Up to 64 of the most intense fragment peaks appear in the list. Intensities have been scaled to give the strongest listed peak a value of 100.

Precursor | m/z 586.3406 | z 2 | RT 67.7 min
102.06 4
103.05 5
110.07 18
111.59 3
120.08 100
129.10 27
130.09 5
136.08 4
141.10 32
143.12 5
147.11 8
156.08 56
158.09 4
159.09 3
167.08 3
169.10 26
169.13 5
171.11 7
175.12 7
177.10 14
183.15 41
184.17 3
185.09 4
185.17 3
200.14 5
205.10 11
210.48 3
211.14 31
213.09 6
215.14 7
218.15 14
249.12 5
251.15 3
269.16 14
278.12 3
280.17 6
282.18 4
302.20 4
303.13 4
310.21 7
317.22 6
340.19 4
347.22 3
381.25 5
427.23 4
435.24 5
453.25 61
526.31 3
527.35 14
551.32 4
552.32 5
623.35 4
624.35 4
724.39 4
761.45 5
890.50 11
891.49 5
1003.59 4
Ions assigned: y1 = 147.11; y2 = 218.15; y3 = 317.22; y5 = 527.35; y7 = 761.45; y8 = 890.50; y9 = 1003.59; b2 = 169.10; b3 = 282.18; y1-H2O = 129.10; y1-NH3 = 130.09; y2-H2O = 200.14; a2 = 141.10; internal PLV = 310.21; internal PLE = 340.19; internal PLVA = 381.25; imm. E = 102.06; imm. F = 120.08
Possible identities:
1. APLESFPLVAK (0.99)
Modified residues: none | Share of listed intensity explained: 42% | Bond coverage: 7 of 10 | Source protein: Transcription initiation factor IIF subunit alpha (PHATRDRAFT_49254, B7GA02) | Precursor neutral mass: 1170.667 Da

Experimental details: Organism: Phaeodactylum tricornutum. Sample conditions: strain: Pt1 CCMP2561; material: cells; time: 7 days. Enzymatic digestion was performed using trypsin. The measurements used Q Exactive HF as the mass spectrometer and HCD for fragmentation.